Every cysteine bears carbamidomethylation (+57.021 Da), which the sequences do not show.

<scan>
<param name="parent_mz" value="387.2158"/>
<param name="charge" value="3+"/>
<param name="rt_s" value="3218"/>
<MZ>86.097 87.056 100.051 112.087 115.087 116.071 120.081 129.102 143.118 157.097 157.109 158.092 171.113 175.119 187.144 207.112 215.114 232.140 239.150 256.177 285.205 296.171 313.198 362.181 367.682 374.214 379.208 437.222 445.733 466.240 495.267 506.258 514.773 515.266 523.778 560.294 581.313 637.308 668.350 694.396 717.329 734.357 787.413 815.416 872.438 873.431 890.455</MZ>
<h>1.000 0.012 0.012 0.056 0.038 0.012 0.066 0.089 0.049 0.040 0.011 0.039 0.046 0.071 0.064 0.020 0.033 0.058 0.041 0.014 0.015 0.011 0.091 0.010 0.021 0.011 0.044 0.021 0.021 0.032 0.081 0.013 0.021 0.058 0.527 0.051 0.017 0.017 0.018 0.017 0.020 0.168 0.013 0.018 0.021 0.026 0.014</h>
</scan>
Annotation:
175.12	y1 +R
232.14	y2 +G
379.21	y3 +F
466.24	y4 +S
637.31	y6 +GN
734.36	y7 +P
367.68	y7++
890.46	y8 +R
445.73	y8++
495.27	y9++ +V
523.78	y10++ +G
171.11	b2 +LG
694.40	b7
157.11	y1-H2O
158.09	y1-NH3
215.11	y2-NH3
362.18	y3-NH3
717.33	y7-NH3
873.43	y8-NH3
437.22	y8-NH3++
514.77	y10-H2O++
515.27	y10-NH3++
143.12	a2
129.10	int. GV-CO
157.10	int. GV
256.18	int. VR
313.20	int. GVR
86.10	imm(L/I)
87.06	imm(N)
112.09	imm(R-NH3)
120.08	imm(F)
Potential peptides:
- LGVRPGNSFGR (99%)
PTMs: none
Chemical formula: C50H82N18O14
Error: -0.2 ppm
Intensity explained: 88%
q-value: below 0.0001
Taxon: Leishmania tarentolae
Residues the ladder does not order: G6-N7

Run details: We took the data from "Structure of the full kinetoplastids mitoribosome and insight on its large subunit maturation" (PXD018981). The study's record names Leishmania tarentolae and Trypanosoma cruzi cruzi. The digesting enzyme was trypsin. Which instrument? Q Exactive.